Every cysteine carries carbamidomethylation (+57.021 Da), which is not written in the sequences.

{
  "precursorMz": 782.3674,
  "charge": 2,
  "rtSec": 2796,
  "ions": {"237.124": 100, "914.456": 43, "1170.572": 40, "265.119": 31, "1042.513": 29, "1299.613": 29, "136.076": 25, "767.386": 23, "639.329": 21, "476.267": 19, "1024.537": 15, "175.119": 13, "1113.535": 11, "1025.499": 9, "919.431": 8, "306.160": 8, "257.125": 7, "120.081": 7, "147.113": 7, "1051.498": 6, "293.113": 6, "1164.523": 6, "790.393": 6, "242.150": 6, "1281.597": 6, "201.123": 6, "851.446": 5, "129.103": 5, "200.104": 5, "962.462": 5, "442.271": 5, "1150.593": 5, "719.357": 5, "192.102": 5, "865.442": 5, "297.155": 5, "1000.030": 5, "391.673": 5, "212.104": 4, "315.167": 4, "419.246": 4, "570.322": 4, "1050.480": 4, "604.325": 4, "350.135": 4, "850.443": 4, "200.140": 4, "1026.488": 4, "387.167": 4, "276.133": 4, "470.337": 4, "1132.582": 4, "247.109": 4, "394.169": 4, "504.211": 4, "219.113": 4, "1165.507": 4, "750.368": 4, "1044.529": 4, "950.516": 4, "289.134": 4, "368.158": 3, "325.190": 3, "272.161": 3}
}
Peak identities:
- y1, 175.119
- b3, 272.161
- y5, 604.325
- y6, 719.357
- y7, 790.393
- y8, 919.431
- y9, 1050.480
- y10, 1164.523
Leading candidate: GTLQNMEADMQVAR
Reliability: 90%
PTMs: none
Formula: C62H106N20O23S2
Theoretical neutral mass: 1562.7181 Da
Precursor error: +1.4 ppm
Explained intensity: 8%
Bonds covered: 8 of 13
Measured neutral mass: 1562.720 Da
Residues the ladder does not order: G1-L3, M10-A13
Probable co-eluting peptide: TYEGAQFQYGIMR, charge 2, m/z 782.37; its peaks: b2 265.119, y2 306.160, y3 419.246, y4 476.267, y5 639.329, y6 767.386, y7 914.456, y8 1042.513, y10 1170.572, y11 1299.613

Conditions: Proteins were cut into peptides with trypsin. Fragmented using HCD.